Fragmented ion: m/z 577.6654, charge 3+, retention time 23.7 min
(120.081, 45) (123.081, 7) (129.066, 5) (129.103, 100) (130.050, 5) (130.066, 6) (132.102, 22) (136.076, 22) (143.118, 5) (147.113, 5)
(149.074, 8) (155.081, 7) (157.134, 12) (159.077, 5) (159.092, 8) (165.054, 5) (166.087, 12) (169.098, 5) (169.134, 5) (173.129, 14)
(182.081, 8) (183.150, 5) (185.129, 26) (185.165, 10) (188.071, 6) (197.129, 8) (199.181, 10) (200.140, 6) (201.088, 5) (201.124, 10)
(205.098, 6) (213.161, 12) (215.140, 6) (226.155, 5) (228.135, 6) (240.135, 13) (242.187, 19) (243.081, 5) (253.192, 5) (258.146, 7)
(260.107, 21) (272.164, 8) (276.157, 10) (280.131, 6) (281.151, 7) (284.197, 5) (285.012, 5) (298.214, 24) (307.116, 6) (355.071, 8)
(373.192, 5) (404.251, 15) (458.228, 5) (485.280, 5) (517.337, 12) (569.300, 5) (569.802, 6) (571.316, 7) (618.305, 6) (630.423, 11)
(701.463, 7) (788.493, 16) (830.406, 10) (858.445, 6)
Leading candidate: MQIKAEEISAIIKEK
Estimated confidence: confident
Modifications: none
Formula: C76H135N19O24S
Calculated mass: 1729.9648 Da
Error: +5.5 ppm
Explained intensity: 33%
Bond coverage: 10 of 14
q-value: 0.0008
Taxon: Nitrospira moscoviensis
Cleavage: one end was not made by the enzyme
Order not shown by the fragments: M1-Q2, K4-E7
Fragment assignments: 129.103 = y_1-H2O | 130.066 = y_2-NH3++ | 147.113 = y_1 | 243.081 = b_2-NH3 | 258.146 = y_2-H2O | 260.107 = b_2 | 276.157 = y_2 | 373.192 = b_3 | 404.251 = y_3 | 517.337 = y_4 | 630.423 = y_5 | 701.463 = y_6 | 788.493 = y_7 | 830.406 = b_7

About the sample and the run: In terms of species, the sample is from Nitrospira moscoviensis. Experimental condition: strain: M-1; genome: NZ_CP011801.1; material: cells; medium: NOB mineral salts medium with nitrite; setting: membrane bioreactor, steady state; extract: membrane protein fraction (DDM solubilised). Proteins were subjected to digestion with chymotrypsin. Source instrument: Q Exactive.